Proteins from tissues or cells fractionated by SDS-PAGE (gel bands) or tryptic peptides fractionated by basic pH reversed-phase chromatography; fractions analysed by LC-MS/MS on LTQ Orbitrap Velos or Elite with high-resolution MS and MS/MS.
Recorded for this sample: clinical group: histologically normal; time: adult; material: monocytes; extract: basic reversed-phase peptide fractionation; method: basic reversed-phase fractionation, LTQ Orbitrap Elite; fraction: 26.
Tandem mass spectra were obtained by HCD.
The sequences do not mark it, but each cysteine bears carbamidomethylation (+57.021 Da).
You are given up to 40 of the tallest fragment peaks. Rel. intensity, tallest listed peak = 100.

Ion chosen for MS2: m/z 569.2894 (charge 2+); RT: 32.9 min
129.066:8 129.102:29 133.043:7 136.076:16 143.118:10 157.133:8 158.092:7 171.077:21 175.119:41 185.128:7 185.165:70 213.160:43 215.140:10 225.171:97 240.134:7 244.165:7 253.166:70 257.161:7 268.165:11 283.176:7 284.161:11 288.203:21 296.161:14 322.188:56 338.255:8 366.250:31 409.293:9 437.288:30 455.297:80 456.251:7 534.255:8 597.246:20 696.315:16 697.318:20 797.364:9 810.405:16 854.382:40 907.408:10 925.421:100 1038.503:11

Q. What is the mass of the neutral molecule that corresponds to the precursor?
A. 1136.564 Da; that is (m/z − 1.00728) times 2.

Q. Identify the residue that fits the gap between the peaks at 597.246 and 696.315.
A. The two peaks differ by 99.069; this matches valine (V), residue mass 99.068.

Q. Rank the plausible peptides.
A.
- VLAGTVCDFR - firm

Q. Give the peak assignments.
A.
int. AG: 129.066
imm(C(cam)): 133.043
int. LA-CO: 157.133
y1-NH3: 158.092
y1: 175.119
int. LA: 185.128
a2: 185.165
b2: 213.160
y2: 322.188
y4: 597.246
y5: 696.315
y6: 797.364
y7: 854.382
y8-H2O: 907.408
y8: 925.421
y9: 1038.503

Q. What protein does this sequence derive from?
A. 2-hydroxyacyl-CoA lyase 2 (ILVBL, A1L0T0), residues 348 to 357.